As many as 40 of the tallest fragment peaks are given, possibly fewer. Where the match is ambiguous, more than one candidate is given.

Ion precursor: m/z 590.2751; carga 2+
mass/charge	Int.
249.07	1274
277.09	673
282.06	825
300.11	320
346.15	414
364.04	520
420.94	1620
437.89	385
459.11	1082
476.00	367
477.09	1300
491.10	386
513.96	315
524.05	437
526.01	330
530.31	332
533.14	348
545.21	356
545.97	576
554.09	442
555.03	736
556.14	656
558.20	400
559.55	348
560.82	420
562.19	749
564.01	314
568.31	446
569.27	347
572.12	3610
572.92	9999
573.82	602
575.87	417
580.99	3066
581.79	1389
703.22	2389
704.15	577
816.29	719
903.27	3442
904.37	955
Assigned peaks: y_5 (703.22); y_6 (816.29); y_7 (903.27); b_3 (364.04); b_4 (477.09); b_3-H2O (346.15); b_4-H2O (459.11); a_2 (249.07); prec-H2O²⁺ (580.99); y_5 iso1 (704.15); y_7 iso1 (904.37)
Peptide: M(+31.99)ISLFDM(+15.99)FK (90%)
Molecular formula: C53H82N10O16S2; Calculated monoisotopic mass: 1178.5352 Da; Intensity explained: 36%; Measured neutral mass: 1178.536 Da; Order not shown by the fragments: M1-I2, F5-K9

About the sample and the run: Sample organism: Escherichia coli. Sample conditions: method: C18 nanoLC, Orbitrap Fusion Lumos, positive mode, DDA CID. enzyme=trypsin. Fragmentation method: CID. MS2 resolution: low (0.5 m/z tolerance).